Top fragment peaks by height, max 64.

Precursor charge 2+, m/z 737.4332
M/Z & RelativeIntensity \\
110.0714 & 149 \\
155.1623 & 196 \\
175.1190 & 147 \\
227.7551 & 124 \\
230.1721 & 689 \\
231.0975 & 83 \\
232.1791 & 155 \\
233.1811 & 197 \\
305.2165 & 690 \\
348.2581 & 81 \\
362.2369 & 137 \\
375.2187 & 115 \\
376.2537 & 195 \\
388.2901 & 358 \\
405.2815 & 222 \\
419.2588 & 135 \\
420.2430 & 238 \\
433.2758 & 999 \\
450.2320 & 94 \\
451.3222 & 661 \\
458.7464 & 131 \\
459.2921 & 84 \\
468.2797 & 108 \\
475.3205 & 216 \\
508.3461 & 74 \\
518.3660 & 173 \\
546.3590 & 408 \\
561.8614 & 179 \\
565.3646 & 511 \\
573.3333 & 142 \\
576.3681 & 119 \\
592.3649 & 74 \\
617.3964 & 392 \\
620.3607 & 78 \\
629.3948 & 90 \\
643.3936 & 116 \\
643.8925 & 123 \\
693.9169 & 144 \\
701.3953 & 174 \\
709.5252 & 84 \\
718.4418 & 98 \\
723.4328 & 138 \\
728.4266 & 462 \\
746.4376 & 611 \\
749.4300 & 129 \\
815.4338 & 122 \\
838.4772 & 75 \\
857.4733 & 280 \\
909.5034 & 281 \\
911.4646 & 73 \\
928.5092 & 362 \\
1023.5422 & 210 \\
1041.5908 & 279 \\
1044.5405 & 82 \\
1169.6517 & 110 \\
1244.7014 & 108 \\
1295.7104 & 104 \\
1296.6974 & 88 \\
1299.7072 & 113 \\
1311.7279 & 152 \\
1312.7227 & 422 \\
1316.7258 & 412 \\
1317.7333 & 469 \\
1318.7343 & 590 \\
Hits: {"[+304.2071]-QIAEYNK[+304.2071]": 0.99}
Mods: a TMTpro tag on the N-terminus and a TMTpro tag on K7
Molecular formula: C54[13C]14H110N12[15N]4O19
Error: +2.3 ppm
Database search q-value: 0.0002
Protein: Intraflagellar transport protein 74 homolog (IFT74, Q96LB3)
Protein positions: 582-588
Species: Homo sapiens
Precursor neutral mass: 1472.852 Da
Order not fixed by the main ion series: none
Peak assignments:
| m/z | ion |
|---|---|
| 305.22 | whole tag |
| 405.28 | a1 |
| 433.28 | b1 |
| 451.32 | y1 |
| 518.37 | a2 |
| 546.36 | b2 |
| 565.36 | y2 |
| 617.40 | b3 |
| 718.44 | a4 |
| 728.43 | y3 |
| 746.44 | b4 |
| 857.47 | y4 |
| 909.50 | b5 |
| 928.51 | y5 |
| 1023.54 | b6 |
| 1041.59 | y6 |

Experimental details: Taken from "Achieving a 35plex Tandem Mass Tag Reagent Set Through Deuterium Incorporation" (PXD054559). Organism: Homo sapiens. The sample: material: cells. The enzyme used for digestion was trypsin. How were the ions fragmented? By HCD.